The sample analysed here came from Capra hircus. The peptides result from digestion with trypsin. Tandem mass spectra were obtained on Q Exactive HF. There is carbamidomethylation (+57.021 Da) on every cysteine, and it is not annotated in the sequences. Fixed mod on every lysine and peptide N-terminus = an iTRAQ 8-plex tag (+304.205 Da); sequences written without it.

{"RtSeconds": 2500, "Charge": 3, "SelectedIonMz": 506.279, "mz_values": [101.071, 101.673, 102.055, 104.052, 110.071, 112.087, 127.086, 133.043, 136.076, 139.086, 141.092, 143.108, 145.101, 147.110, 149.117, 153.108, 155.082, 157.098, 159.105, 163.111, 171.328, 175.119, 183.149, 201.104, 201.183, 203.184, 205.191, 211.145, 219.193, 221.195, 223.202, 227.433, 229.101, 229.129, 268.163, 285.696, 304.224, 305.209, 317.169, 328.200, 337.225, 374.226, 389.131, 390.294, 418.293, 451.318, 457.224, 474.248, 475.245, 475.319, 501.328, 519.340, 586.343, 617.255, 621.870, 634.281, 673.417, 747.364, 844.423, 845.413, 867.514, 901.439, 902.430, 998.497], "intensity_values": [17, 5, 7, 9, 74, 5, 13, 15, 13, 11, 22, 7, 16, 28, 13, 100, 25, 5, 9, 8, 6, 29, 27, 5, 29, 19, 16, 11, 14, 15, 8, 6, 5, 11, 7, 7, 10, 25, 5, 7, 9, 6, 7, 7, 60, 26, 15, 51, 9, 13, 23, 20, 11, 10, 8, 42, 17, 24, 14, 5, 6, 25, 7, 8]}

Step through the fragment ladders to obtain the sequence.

The precursor has m/z 506.279 and charge 3+, which gives a neutral mass of 1515.815 Da.

Stepping through the y ions from the C-terminus, beginning from water plus a proton (19.018):
y1 175.119: +156.101 = R
y(n) 474.248: +299.129 = an open gap
y(n) 634.281: +160.033 = C(+57.02)
y(n) 747.364: +113.083 = L/I
y(n) 844.423: +97.059 = P
y(n) 901.439: +57.016 = G
y(n) 998.497: +97.058 = P
Going from the last y ion to the whole peptide (MH+): 518.33 = a gap (could be L/I + T, after taking off the terminal +304.21, in either order)

b ions, from the N-terminus, starting at a proton (1.007):
b1 418.293: +417.286 = L/I with the terminal +304.21
b2 519.340: +101.047 = T
b4 673.417: +154.077 = a gap (could be G + P, in either order)

Together the steps give LTPGPLC(299.129 Da)R, with each open stretch written as its mass. Mass does not tell L from I, so L stands for either.

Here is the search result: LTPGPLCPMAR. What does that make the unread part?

- PMA: calculated 299.130, observed 299.129
The peptide's calculated mass is 1515.821 Da.

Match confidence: 99%
Peaks accounted for:
418.293	b1
474.248	y4
634.281	y5
175.119	y1
901.439	y8
747.364	y6
501.328	b2-H2O
519.340	b2
673.417	b4
457.224	y4-NH3
133.043	immonium C(cam)
844.423	y7
229.129	y2-NH3
617.255	y5-NH3
104.052	immonium M
998.497	y9
389.131	int. CPM
390.294	a1
268.163	int. GPL
112.087	immonium R-NH3